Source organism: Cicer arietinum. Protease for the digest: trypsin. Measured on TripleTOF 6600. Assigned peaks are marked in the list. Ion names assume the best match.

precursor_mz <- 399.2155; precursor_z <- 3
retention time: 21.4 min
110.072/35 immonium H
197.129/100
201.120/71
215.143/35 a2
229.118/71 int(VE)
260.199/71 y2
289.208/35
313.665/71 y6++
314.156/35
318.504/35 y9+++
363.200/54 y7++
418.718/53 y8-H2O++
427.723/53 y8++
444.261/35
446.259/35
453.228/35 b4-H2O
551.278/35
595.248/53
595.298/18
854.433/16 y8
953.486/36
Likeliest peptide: ELVEVGHGDLK
Certainty: secure, 99%
Modifications: none
Elemental formula: C52H86N14O18
Theoretical neutral mass: 1194.6245 Da
Order not fixed by the main ion series: E1-L2, G6-D9, L10-K11